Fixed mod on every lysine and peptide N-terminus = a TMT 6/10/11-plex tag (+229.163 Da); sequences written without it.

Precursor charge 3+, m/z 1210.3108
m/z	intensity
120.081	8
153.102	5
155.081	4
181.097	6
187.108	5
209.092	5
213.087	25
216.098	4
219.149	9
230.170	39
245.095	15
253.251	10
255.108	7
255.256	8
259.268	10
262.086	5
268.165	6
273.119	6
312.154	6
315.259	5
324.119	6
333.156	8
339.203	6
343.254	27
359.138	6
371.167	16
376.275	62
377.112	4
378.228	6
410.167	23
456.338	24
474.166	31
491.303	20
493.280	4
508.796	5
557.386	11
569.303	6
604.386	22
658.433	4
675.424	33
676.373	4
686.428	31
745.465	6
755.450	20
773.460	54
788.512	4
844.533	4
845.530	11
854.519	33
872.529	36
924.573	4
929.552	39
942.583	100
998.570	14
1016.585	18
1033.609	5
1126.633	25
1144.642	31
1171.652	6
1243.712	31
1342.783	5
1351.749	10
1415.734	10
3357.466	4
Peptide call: LITESVGSQVVGQFVEPDVPM[Oxidation]NDPGLALDK, 99%
Modified residues: oxidation on M21
Theoretical neutral mass: 3627.9112 Da
Precursor mass error: -0.2 ppm
Backbone bonds with an ion: 20 of 29
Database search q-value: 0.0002
Protein: SMP domain-containing protein (KIW84_061670, A0A9D4W6B4)
Protein positions: 104-133
Taxon: Pisum sativum
Measured neutral mass: 3627.911 Da
Residues the ladder does not order: G12-V19, P20-M21, N22-D23
Ions assigned: y1 = 376.275 | y2 = 491.303 | y3 = 604.386 | y4 = 675.424 | y5 = 788.512 | y6 = 845.530 | y7 = 942.583 | y9 = 1171.652 | y11 = 1415.734 | b1 = 343.254 | b2 = 456.338 | b3 = 557.386 | b4 = 686.428 | b5 = 773.460 | b6 = 872.529 | b7 = 929.552 | b8 = 1016.585 | b9 = 1144.642 | b10 = 1243.712 | b11 = 1342.783 | y7-H2O = 924.573 | y11-CH4SO = 1351.749 | b5-H2O = 755.450 | b6-H2O = 854.519 | b8-H2O = 998.570 | b9-H2O = 1126.633 | a1 = 315.259 | a4 = 658.433 | a5 = 745.465 | a6 = 844.533 | internal-PG = 155.081 | internal-SV = 187.108 | internal-PD = 213.087 | internal-SQ = 216.098 | internal-PM[Oxidation] = 245.095 | internal-GSQ-H2O = 255.108 | internal-M[Oxidation]N = 262.086 | internal-PGL = 268.165 | internal-GSQ = 273.119 | internal-PDV = 312.154 | internal-GQF = 333.156 | internal-PGLA = 339.203 | internal-PM[Oxidation]N = 359.138 | internal-M[Oxidation]ND = 377.112 | internal-PM[Oxidation]ND = 474.166 | imm. F = 120.081 | whole tag = 230.170

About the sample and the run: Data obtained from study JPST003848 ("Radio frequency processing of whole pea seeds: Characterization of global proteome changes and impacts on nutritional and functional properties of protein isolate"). This one is from Lathyrus oleraceus subsp. oleraceus. Conditions of this sample: material: seed protein isolate. Proteolysis was carried out with trypsin. Acquired on Q Exactive.